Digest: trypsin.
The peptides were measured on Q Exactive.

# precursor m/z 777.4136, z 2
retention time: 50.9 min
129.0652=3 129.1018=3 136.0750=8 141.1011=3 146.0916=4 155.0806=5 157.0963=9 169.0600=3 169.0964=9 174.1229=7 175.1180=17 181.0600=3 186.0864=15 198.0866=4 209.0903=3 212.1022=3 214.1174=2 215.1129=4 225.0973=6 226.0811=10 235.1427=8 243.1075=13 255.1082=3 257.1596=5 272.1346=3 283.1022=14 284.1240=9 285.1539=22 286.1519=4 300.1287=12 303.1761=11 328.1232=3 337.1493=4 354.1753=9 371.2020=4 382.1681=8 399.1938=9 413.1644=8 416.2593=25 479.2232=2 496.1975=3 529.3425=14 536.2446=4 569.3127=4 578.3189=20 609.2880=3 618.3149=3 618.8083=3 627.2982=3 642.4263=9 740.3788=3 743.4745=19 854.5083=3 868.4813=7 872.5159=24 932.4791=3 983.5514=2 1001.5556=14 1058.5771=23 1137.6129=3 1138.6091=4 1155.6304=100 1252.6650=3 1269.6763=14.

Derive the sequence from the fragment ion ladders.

A neutral mass of 1552.813 Da follows from the precursor at m/z 777.4136 with charge 2+.

y series, C-terminal end first, starting from the mass of water plus a proton (19.018):
y1 175.1180: +156.1002 = R
y2 303.1761: +128.0581 = Q
y3 416.2593: +113.0832 = L/I
y4 529.3425: +113.0832 = L/I
y5 642.4263: +113.0838 = L/I
y6 743.4745: +101.0482 = T
y7 872.5159: +129.0414 = E
y8 1001.5556: +129.0397 = E
y9 1058.5771: +57.0215 = G
y10 1155.6304: +97.0533 = P
y11 1269.6763: +114.0459 = N
How far from the last y ion to MH+? 284.14 = a gap that could be F + H, or Q + R

b series, N-terminal end first, starting from the mass of a proton (1.007):
b(n) 157.0963: +156.0890 = a gap that could be R, or G + V
b(n) 285.1539: +128.0576 = Q
b(n) 399.1938: +114.0399 = N

Together the steps give {156.0890}QNPGEETLLLQR, with each open stretch written as its mass. Read L as L or I.

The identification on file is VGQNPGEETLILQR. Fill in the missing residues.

VG accounts for the 156.0890 gap (calc. 156.090).
The whole peptide comes to 1552.821 Da, against 1552.813 measured.

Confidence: 99%
Assigned peaks:
* 129.1018 = a2
* 155.0806 = internal PG
* 157.0963 = b2
* 175.1180 = y1
* 186.0864 = internal GQ
* 212.1022 = internal NP
* 215.1129 = internal QN-CO
* 243.1075 = internal QN
* 257.1596 = a3
* 284.1240 = internal PGE
* 285.1539 = b3
* 286.1519 = y2-NH3
* 300.1287 = internal GQN
* 303.1761 = y2
* 371.2020 = a4
* 382.1681 = b4-NH3
* 399.1938 = b4
* 413.1644 = internal PGEE
* 416.2593 = y3
* 479.2232 = b5-NH3
* 529.3425 = y4
* 536.2446 = b6-NH3
* 569.3127 = y10-H2O²⁺
* 578.3189 = y10²⁺
* 627.2982 = internal PGEETL
* 642.4263 = y5
* 743.4745 = y6
* 854.5083 = y7-H2O
* 872.5159 = y7
* 983.5514 = y8-H2O
* 1001.5556 = y8
* 1058.5771 = y9
* 1137.6129 = y10-H2O
* 1138.6091 = y10-NH3
* 1155.6304 = y10
* 1269.6763 = y11